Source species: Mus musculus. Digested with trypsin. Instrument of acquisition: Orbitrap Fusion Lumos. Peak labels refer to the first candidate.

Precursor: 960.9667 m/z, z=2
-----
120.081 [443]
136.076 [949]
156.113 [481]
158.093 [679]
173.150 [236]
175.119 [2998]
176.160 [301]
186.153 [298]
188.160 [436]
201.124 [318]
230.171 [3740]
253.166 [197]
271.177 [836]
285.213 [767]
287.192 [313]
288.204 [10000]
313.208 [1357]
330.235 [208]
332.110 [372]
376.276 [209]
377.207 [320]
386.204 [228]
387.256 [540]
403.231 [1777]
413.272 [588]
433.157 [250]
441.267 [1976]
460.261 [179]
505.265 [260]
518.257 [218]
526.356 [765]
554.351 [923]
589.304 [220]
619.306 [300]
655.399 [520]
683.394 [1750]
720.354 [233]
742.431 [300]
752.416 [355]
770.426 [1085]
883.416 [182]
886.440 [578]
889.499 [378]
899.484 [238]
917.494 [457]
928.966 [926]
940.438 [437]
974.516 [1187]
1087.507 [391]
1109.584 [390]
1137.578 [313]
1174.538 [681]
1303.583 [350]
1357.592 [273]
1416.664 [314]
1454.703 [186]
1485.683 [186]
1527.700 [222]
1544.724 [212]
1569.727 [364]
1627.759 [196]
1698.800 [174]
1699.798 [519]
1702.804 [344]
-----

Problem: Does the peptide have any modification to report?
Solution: Yes, it carries a TMT 6/10/11-plex tag on the N-terminus and oxidation on M1.

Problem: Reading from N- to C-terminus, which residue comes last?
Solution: R = arginine.

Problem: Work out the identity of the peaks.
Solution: y1 = 175.12, y2 = 288.20, y3 = 403.23, y4 = 518.26, y5 = 619.31, y6 = 720.35, y7 = 883.42, y8 = 940.44, y9 = 1087.51, y10 = 1174.54, y11 = 1303.58, y12 = 1416.66, y13 = 1544.72, b1 = 377.21, b2 = 505.27, y1-NH3 = 158.09, y2-NH3 = 271.18, y3-NH3 = 386.20, y13-NH3 = 1527.70, b2-CH4SO = 441.27, b3-CH4SO = 554.35, b4-CH4SO = 683.39, b5-CH4SO = 770.43, b6-CH4SO = 917.49, b7-CH4SO = 974.52, b8-CH4SO = 1137.58, b11-CH4SO = 1454.70, b12-CH4SO = 1569.73, parent-CH4SO++ = 928.97, int. TDD = 332.11, int. TTDD = 433.16, F immonium = 120.08, Y immonium = 136.08, whole tag = 230.17

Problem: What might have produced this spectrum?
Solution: (+229.16)-M(+15.99)QLESFGYTTDDLR
Estimated confidence: secure

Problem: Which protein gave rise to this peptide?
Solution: Glycine receptor subunit beta (Glrb, P48168), residues 199 to 212 (not unique: other genes encoding it, 1).

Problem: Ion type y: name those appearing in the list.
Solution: y1, y2, y3, y4, y5, y6, y7, y8, y9, y10, y11, y12 and y13.

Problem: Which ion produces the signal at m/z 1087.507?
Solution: Ion: y9. m/z: 1087.507. Corresponds to the last 9 residues (FGYTTDDLR), charge 1+.

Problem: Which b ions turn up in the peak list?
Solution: b1 and b2.